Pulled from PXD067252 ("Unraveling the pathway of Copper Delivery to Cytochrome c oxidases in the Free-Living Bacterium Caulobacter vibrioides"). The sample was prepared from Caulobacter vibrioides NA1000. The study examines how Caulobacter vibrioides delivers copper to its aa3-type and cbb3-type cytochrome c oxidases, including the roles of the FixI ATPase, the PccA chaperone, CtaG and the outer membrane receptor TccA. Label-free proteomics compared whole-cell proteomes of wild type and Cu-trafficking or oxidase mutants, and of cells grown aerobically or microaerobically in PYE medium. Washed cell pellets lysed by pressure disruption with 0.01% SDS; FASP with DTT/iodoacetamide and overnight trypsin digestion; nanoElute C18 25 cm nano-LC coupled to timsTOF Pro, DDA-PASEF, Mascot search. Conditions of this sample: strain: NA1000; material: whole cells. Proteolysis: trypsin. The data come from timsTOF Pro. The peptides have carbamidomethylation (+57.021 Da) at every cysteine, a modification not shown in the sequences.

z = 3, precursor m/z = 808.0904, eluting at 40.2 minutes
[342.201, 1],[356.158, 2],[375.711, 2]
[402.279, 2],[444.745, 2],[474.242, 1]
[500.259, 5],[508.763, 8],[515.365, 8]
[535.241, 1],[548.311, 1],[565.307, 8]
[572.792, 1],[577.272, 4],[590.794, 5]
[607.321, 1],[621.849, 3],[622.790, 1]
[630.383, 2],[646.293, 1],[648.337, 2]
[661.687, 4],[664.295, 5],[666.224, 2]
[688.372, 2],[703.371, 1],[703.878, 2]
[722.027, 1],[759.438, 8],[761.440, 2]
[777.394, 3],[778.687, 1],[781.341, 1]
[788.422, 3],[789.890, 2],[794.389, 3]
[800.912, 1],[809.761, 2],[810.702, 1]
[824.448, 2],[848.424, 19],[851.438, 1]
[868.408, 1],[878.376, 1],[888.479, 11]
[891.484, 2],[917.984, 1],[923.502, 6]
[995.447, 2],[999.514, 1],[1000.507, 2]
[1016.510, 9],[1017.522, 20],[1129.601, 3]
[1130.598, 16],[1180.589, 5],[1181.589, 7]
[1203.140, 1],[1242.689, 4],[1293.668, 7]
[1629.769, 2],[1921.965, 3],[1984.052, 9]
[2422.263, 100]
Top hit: [Glu->pyro-Glu]-ENTLHSIAPALIYEEEDLVKR - 65%
Peak assignments: {"y3": 402.279, "y7++": 444.745, "y8-H2O++": 500.259, "b10++": 508.763, "y4": 515.365, "IYEE internal": 535.241, "b11++": 565.307, "b5": 577.272, "y9++": 590.794, "b12++": 621.849, "y5": 630.383, "b6-H2O": 646.293, "b6": 664.295, "b13++": 703.371, "y11++": 703.878, "y6": 759.438, "b7": 777.394, "b8": 848.424, "y7": 888.479, "y16++": 923.502, "y8-H2O": 999.514, "y8-NH3": 1000.507, "b10": 1016.510, "y8": 1017.522, "b11": 1129.601, "y9": 1180.589, "y9 isotope": 1181.589, "b12": 1242.689, "y10": 1293.668, "p": 2422.263}